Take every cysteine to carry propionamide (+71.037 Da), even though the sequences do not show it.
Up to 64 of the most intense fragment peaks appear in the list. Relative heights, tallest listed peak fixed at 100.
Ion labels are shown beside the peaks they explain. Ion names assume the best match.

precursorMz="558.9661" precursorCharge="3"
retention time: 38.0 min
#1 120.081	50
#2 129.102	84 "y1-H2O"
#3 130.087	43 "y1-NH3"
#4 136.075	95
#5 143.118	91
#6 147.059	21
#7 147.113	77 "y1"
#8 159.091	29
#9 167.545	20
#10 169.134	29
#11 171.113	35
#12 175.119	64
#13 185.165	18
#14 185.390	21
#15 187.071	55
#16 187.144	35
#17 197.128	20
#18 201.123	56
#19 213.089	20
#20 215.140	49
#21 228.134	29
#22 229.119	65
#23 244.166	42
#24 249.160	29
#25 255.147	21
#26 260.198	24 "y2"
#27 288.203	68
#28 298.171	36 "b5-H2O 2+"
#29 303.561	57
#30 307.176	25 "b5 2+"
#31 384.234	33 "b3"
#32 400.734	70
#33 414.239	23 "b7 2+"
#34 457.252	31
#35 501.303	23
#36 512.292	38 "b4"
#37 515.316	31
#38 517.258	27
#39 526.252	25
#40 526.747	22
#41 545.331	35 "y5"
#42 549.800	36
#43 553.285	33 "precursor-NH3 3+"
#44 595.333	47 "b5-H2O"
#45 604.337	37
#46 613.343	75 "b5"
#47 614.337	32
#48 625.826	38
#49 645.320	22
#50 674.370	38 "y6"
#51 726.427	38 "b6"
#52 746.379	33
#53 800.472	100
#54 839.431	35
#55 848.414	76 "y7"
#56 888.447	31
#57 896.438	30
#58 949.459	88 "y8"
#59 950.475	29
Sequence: RQVQTLTCEVDALK
Confidence in the match: confident
Modified residues: only the fixed ones; Matched intensity: 33%; Cleavages seen: 9 of 13; Source protein: Vimentin (VIM, P48616); Taxon: Bos taurus

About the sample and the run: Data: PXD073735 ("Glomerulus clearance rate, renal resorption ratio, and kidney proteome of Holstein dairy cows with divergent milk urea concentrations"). The biological material was derived from Bos taurus. Experimental condition: strain: German Holstein; material: kidney cortex and medulla; medium: total mixed ration, 15% crude protein. Digest: trypsin. MS/MS acquired on Q Exactive HF.